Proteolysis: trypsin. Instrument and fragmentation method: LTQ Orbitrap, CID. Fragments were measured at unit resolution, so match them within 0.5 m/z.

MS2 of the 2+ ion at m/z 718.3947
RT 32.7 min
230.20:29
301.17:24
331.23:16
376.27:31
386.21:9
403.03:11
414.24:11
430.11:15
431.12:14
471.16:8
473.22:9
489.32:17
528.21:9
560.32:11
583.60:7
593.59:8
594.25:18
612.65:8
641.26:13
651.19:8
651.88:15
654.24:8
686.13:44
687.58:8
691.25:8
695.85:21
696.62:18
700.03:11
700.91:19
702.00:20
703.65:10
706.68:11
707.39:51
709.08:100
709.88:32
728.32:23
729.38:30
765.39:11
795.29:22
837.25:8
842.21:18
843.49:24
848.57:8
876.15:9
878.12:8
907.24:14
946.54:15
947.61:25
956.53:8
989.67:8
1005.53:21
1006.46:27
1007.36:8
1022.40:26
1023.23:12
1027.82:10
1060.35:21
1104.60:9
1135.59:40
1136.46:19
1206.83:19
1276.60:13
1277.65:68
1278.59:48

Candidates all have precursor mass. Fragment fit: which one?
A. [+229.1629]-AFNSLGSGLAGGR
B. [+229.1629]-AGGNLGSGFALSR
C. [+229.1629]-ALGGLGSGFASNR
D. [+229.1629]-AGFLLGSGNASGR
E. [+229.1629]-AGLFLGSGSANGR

The peptide is [+229.1629]-ALGGLGSGFASNR (C). Matches among the b and y ions: 3 for A, 5 for B, 14 for C, 2 for D and 3 for E.

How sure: very strong, 98%
What each peak is: 376.27: y3; 594.25: y5; 651.19: y6; 795.29: y8; 1022.40: y11; 1135.59: y12; 301.17: b1; 414.24: b2; 471.16: b3; 528.21: b4; 641.26: b5; 989.67: b9; 430.11: y4-NH3; 1005.53: y11-NH3; 386.21: a2; 709.08: precursor-H2O++; 1023.23: y11 isotope; 1136.46: y12 isotope